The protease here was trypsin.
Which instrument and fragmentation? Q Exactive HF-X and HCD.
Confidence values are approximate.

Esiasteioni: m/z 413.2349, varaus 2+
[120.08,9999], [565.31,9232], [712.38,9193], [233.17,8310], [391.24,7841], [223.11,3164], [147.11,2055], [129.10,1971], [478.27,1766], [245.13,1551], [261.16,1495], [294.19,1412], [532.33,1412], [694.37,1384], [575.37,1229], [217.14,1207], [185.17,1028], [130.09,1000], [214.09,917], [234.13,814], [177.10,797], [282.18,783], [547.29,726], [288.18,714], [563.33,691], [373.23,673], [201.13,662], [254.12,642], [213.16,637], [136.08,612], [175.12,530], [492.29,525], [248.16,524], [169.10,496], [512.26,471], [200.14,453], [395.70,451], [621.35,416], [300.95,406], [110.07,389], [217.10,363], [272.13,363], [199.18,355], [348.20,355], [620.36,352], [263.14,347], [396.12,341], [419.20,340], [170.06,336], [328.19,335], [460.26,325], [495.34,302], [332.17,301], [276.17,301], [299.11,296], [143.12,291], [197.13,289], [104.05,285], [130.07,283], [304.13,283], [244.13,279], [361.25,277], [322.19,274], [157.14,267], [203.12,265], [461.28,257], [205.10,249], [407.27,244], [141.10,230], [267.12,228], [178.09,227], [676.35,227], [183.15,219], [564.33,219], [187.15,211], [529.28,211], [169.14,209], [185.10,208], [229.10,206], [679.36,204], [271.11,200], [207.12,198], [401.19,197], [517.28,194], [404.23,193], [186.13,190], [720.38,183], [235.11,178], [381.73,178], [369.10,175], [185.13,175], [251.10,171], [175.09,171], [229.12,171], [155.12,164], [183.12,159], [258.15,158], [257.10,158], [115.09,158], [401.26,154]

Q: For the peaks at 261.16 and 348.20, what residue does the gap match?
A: Delta = 87.04; match: serine (S) (residue mass 87.03).

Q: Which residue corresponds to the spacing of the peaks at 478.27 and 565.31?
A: It works out to 87.04, which fits serine (S) (residue mass 87.03).

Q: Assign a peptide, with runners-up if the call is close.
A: IFSSPFK [0.99]

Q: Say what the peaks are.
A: immonium F at 120.08, y1-H2O at 129.10, y1-NH3 at 130.09, y1 at 147.11, internal-SP at 185.10, internal-FS-CO at 207.12, internal-FS-H2O at 217.10, internal-PF-CO at 217.14, a2 at 233.17, internal-FS at 235.11, internal-PF at 245.13, internal-SSP-H2O at 254.12, b2 at 261.16, internal-SSP at 272.13, y2-H2O at 276.17, y2 at 294.19, internal-SPF at 332.17, b3 at 348.20, y3-H2O at 373.23, y3 at 391.24, precursor-H2O²⁺ at 404.23, internal-FSSP at 419.20, y4-H2O at 460.26, y4 at 478.27, y5-H2O at 547.29, y5 at 565.31, b6 at 679.36, y6-H2O at 694.37, y6 at 712.38

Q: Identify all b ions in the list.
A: b2, b3 and b6.

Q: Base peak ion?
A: The ion at m/z 120.08 is immonium F, corresponding to the immonium ion of phenylalanine.